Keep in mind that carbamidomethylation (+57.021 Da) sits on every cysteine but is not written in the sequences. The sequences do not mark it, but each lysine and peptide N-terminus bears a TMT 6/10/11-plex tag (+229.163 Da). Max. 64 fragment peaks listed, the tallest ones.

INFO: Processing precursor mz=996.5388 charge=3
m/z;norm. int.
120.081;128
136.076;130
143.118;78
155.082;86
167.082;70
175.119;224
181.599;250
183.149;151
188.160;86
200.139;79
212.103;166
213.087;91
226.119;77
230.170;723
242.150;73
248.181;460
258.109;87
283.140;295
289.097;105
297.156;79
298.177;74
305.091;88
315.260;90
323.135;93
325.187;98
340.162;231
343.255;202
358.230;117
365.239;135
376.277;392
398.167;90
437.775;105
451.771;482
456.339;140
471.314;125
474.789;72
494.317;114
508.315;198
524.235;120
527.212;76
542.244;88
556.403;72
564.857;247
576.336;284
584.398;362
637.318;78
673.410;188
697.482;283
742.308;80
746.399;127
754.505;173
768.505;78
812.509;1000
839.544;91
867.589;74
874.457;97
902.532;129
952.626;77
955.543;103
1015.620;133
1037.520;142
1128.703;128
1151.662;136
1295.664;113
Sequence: ILQLDPGQGLVVACGSIYQGLCQLR 90%
Mods: only the fixed ones
Elemental formula: C128[13C]4H220N35[15N]O38S2
Precursor error: +0.4 ppm
Backbone bonds with an ion: 10 of 24
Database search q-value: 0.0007
Precursor neutral mass: 2986.595 Da
Ion assignments:
175.12 y1
746.40 y6
874.46 y7
1037.52 y8
343.26 b1
456.34 b2
584.40 b3
697.48 b4
812.51 b5
1151.66 b9
315.26 a1
556.40 a3
283.14 int(PGQ)
289.10 int(ACG)
305.09 int(CGS)
340.16 int(PGQG)
398.17 int(DPGQ)
136.08 imm(Y)
230.17 cleaved tag

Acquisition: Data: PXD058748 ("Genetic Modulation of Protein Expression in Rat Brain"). Organism(s): Rattus norvegicus. Experimental condition: material: whole brain. Digestion enzyme: trypsin. Fragmentation: HCD; instrument: Orbitrap Fusion.